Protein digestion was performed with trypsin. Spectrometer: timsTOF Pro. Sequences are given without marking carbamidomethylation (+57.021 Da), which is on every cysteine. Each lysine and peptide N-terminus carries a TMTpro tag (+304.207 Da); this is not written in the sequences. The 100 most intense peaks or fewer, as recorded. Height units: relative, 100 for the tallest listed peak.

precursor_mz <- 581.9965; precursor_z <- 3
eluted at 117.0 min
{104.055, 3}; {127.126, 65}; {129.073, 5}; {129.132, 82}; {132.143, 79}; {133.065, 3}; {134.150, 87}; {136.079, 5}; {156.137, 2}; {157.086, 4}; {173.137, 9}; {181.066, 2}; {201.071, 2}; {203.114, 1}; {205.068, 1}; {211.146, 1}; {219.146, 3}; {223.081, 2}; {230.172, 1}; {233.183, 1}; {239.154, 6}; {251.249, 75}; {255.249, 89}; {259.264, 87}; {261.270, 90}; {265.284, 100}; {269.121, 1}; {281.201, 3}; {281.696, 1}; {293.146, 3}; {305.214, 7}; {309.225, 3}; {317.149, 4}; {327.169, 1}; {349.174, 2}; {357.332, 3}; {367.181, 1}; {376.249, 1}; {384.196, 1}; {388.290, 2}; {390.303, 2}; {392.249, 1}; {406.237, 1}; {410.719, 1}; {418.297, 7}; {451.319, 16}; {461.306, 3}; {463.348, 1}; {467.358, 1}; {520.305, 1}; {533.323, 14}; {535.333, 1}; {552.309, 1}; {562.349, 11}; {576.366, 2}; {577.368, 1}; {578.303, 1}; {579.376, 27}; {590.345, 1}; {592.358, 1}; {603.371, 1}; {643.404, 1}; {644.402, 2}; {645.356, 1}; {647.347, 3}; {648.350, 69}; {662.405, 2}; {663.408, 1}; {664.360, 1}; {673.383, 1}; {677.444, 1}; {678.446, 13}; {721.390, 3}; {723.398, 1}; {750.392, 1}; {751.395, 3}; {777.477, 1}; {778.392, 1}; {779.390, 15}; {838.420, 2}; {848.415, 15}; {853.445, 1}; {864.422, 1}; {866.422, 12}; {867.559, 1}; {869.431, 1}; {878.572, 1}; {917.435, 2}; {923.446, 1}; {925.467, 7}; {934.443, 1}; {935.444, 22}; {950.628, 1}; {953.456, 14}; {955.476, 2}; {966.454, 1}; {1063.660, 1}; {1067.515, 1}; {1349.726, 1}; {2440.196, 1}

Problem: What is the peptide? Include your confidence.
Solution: LDDMSSIVQK
Confidence: high, 99%

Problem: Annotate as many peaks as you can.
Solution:
y1	451.319
y2	579.376
y3	678.446
b1	418.297
b2	533.323
b3	648.350
b4	779.390
b5	866.422
b6	953.456
y2-NH3	562.349
b5-H2O	848.415
b6-H2O	935.444
a1	390.303
a4	751.395
intact tag	305.214
tag reporter	127.126
tag reporter	129.132
tag reporter	132.143
tag reporter	134.150

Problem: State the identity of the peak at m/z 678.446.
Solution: m/z 678.446 is assigned as y3, that is, the last 3 residues (VQK), charge 1+.